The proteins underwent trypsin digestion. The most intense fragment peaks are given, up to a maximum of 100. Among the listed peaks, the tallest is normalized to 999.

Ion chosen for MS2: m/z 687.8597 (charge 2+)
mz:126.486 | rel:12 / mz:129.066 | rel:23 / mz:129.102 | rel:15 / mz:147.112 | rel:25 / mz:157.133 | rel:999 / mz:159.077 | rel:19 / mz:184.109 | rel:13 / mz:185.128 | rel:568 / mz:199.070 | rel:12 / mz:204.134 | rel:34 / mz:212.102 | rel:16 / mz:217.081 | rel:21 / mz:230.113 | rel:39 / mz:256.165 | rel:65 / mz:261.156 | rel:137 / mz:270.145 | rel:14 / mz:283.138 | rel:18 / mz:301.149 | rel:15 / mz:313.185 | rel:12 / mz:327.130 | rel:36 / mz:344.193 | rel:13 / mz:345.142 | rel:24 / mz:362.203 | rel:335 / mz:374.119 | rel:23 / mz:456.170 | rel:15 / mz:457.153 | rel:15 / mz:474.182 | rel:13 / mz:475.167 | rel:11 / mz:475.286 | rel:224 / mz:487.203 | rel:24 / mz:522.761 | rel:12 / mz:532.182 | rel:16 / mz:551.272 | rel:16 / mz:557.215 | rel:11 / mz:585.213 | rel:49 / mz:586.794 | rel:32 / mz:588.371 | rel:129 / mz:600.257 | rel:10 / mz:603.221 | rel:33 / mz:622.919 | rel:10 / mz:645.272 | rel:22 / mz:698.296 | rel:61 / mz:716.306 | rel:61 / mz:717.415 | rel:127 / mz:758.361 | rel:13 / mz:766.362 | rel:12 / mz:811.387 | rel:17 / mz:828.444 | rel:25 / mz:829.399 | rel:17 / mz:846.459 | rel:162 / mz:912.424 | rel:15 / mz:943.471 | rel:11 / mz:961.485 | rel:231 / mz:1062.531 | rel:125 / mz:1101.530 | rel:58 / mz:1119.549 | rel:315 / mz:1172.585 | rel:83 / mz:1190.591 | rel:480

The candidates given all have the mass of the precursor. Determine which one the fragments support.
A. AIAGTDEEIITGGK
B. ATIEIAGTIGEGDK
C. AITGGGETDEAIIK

Best fit: A
Matched b and y fragment ions: 15 for A, 1 for B and 3 for C.

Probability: 99%
Peak annotations:
  129.066 AG internal
  129.102 y1-H2O
  147.112 y1
  157.133 a2
  159.077 GT internal
  185.128 b2
  199.070 TD-H2O internal
  204.134 y2
  212.102 AGT-H2O internal
  217.081 TD internal
  230.113 AGT internal
  256.165 b3
  261.156 y3
  313.185 b4
  344.193 y4-H2O
  345.142 AGTD internal
  362.203 y4
  374.119 DEE internal
  475.167 TDEE internal
  475.286 y5
  487.203 DEEI internal
  522.761 y10-H2O++
  551.272 y11-H2O++
  586.794 y12-H2O++
  588.371 y6
  717.415 y7
  828.444 y8-H2O
  846.459 y8
  943.471 y9-H2O
  961.485 y9
  1062.531 y10
  1119.549 y11
  1172.585 y12-H2O
  1190.591 y12